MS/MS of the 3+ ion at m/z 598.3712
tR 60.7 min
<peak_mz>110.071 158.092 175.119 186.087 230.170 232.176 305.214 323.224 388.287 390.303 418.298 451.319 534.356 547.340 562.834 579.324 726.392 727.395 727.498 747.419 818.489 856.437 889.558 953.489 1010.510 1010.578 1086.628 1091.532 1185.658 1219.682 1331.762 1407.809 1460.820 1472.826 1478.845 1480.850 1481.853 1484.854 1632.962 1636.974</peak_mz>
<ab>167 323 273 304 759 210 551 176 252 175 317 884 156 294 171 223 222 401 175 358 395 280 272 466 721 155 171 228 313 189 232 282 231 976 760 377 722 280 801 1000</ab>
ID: [TMTpro]-LEAEYK[TMTpro]K[TMTpro] (prob. 90%)
PTMs: a TMTpro tag on the N-terminus, a TMTpro tag on K6 and a TMTpro tag on K7
Chemical formula: C64[13C]21H140N12[15N]6O22
Mass error: +0.1 ppm
Intensity explained: 17%
Species: Mus musculus
Observed mass: 1792.092 Da
Peak annotations: y1 (451.319), intact tag (305.214), b4 (747.419), b1 (418.298), b2 (547.340), a1 (390.303)

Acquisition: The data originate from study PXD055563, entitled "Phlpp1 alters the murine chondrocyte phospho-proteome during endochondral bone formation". The biological source of the sample is Mus musculus. Proteolytic enzyme: trypsin. Spectra were acquired on Orbitrap Fusion Lumos.